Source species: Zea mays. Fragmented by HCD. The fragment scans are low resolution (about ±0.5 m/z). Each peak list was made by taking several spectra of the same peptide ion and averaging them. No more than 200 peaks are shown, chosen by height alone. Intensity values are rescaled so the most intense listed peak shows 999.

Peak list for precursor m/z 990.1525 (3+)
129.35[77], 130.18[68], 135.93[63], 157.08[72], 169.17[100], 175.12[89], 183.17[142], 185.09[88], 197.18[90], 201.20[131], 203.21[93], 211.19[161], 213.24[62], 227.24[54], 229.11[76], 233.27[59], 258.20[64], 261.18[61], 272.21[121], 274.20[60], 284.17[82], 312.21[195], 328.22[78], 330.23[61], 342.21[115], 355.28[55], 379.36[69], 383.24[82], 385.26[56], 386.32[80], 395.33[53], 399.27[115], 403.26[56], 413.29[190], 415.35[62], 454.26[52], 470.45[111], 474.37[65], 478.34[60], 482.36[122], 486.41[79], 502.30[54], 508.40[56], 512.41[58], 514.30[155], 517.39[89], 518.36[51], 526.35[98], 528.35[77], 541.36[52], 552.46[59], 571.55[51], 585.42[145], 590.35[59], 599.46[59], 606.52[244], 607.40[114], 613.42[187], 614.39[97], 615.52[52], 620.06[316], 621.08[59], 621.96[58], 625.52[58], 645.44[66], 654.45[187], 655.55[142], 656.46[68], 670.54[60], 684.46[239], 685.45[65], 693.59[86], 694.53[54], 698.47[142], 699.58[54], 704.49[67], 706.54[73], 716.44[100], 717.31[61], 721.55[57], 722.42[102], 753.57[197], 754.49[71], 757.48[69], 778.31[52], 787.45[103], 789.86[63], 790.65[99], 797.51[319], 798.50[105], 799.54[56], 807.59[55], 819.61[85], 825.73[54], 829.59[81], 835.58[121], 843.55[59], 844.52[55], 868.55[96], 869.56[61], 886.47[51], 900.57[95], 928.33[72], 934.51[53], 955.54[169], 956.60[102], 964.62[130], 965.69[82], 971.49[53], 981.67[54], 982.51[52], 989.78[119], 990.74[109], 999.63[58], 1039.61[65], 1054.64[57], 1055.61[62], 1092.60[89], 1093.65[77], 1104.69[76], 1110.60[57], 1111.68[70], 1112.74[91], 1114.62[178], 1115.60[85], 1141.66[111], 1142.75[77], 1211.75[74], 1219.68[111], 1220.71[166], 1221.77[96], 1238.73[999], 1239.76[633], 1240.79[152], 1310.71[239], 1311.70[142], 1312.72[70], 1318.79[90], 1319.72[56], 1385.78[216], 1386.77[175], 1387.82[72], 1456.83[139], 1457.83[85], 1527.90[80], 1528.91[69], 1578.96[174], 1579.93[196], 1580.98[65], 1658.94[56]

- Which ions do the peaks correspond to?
  517.39 y4
654.45 y5
753.57 y6
868.55 y7
955.54 y8
478.34 y8++
1054.64 y9
1141.66 y10
1238.73 y11
620.06 y11++
1385.78 y12
693.59 y12++
1456.83 y13
1527.90 y14
1658.94 y15
272.21 b3
482.36 b5
613.42 b6
684.46 b7
797.51 b8
999.63 b10
1114.62 b11
1211.75 b12
1310.71 b13
721.55 b14++
258.20 y2-NH3
386.32 y3-H2O
1220.71 y11-H2O
585.42 a6
614.39 b6 iso1
685.45 b7 iso1
754.49 y6 iso1
798.50 b8 iso1
869.56 y7 iso1
956.60 y8 iso1
1115.60 b11 iso1
1142.75 y10 iso1
1221.77 y11-H2O iso1
1239.76 y11 iso1
1311.70 b13 iso1
1386.77 y12 iso1
1457.83 y13 iso1
1528.91 y14 iso1

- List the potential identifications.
  VGDPLMAISDDPVMAAFPSVSDVHLEQK (confidence 0.99)

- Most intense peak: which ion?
  m/z 1238.73 is due to y11, that is, the last 11 residues (PSVSDVHLEQK), charge 1+.